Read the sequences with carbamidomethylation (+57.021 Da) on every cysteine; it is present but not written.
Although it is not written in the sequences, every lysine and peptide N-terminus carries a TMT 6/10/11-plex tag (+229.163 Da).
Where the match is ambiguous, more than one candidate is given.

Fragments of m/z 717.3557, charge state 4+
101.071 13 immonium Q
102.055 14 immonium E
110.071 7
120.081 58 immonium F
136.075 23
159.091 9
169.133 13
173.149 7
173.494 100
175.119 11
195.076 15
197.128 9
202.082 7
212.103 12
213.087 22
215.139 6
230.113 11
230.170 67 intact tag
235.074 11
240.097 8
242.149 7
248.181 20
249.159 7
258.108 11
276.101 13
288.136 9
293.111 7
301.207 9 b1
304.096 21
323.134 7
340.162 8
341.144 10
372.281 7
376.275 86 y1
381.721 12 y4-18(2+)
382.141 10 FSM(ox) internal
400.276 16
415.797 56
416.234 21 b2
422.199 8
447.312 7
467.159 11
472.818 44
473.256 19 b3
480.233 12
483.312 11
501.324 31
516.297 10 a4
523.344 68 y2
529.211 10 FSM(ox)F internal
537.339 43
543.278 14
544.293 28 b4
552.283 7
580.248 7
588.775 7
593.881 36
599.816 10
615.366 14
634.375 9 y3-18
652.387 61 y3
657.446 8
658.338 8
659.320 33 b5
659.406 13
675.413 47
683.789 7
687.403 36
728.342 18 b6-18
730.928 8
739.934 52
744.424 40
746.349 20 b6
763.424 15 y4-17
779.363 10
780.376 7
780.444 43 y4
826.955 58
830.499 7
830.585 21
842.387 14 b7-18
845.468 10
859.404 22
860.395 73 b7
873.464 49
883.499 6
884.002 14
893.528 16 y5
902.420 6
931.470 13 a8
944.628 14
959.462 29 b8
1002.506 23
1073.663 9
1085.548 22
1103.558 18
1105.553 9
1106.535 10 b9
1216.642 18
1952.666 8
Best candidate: ADGAN(deam)SNVFSM(ox)FEQTQIQEFK
Confidence: very high
PTMs: deamidation on N5 and oxidation on M11 | Molecular formula: C120[13C]8H194N28[15N]2O42S | Matched intensity: 38% | Protein: MYL2 (MYL2, Q8MHY0) | Position in protein: 10-30

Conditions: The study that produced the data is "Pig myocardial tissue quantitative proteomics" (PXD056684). The sample under study is from Sus scrofa domesticus. Experimental condition: strain: Large White; material: myocardial tissue. Protein digestion was performed with trypsin. Run on Orbitrap Fusion, fragmented with HCD.